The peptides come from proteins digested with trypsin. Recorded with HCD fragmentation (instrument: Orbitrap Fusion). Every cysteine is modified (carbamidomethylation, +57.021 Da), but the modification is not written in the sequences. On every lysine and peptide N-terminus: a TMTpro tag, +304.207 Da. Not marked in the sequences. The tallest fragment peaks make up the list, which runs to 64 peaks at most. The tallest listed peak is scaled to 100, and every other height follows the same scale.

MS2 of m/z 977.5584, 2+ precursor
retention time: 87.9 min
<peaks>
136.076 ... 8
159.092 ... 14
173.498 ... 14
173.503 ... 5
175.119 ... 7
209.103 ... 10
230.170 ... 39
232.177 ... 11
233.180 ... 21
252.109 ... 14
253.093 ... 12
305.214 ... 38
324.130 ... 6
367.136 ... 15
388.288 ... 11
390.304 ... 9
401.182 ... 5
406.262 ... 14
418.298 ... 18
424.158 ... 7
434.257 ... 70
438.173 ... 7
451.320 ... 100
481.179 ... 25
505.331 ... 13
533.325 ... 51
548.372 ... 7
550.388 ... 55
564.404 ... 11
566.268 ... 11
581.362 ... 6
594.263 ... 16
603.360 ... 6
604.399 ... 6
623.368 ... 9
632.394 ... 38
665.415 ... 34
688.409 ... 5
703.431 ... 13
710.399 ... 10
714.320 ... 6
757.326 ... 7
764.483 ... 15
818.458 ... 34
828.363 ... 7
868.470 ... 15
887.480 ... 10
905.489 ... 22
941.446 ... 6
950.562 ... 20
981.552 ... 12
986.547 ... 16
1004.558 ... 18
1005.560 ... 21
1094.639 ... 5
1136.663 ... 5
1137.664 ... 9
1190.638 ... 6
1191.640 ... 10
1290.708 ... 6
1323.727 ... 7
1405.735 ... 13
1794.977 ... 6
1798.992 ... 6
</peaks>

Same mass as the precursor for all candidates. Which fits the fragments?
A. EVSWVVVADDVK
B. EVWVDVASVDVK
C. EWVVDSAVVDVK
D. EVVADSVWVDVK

Select D (EVVADSVWVDVK).

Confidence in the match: 0.99
Peak assignments: 451.320: y1, 550.388: y2, 665.415: y3, 764.483: y4, 950.562: y5, 1136.663: y7, 434.257: b1, 533.325: b2, 632.394: b3, 703.431: b4, 818.458: b5, 905.489: b6, 1004.558: b7, 1190.638: b8, 887.480: b6-18, 986.547: b7-18, 406.262: a1, 505.331: a2, 604.399: a3, 401.182: WVD internal, 159.092: imm(W), 305.214: tag ion, 1005.560: b7 iso1